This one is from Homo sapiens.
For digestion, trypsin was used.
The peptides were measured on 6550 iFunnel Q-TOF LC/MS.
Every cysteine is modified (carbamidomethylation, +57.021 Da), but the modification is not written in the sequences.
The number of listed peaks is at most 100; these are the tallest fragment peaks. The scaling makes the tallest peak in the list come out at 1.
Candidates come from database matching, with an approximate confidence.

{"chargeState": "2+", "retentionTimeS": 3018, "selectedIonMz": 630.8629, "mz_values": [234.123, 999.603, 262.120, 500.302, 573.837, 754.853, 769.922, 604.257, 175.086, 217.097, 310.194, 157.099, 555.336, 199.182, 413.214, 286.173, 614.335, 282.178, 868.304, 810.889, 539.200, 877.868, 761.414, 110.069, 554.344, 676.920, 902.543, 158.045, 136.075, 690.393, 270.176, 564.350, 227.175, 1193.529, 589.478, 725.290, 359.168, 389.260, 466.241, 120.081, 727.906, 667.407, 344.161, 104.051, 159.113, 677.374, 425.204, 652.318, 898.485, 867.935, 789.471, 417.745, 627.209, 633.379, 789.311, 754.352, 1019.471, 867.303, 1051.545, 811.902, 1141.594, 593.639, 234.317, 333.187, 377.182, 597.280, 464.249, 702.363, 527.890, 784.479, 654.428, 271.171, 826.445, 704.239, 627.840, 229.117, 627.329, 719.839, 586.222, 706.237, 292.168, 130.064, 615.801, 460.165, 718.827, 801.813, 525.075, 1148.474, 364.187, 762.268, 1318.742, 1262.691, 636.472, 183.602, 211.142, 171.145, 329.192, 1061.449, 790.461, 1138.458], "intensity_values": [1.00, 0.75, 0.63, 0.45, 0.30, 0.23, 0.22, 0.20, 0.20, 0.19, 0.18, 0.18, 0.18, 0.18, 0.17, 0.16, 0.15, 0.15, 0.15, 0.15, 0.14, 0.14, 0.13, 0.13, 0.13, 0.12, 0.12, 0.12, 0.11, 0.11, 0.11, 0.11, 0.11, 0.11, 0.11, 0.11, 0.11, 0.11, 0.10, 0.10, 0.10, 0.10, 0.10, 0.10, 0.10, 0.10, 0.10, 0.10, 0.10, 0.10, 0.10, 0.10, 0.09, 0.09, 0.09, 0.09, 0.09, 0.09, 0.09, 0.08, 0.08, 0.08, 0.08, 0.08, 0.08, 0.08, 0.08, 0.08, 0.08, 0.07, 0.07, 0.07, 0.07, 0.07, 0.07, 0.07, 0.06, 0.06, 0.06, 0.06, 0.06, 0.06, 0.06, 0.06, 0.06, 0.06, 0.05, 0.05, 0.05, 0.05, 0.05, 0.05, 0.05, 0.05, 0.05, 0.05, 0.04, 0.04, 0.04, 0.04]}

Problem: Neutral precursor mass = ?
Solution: Take the m/z, subtract 1.00728, multiply what remains by 2, and you get 1259.711 Da.

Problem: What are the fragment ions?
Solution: 104.05 is imm M | 120.08 is imm F | 234.12 is a2 | 262.12 is b2 | 333.19 is y2 | 359.17 is b3 | 500.30 is y8^2 | 573.84 is y9^2 | 690.39 is y5 | 702.36 is b6 | 789.47 is y6 | 902.54 is y7 | 999.60 is y8

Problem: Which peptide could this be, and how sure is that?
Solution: NFPLVMLIWK (secure)

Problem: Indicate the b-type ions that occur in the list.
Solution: b2, b3 and b6.

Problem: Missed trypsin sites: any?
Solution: Missed sites: 0.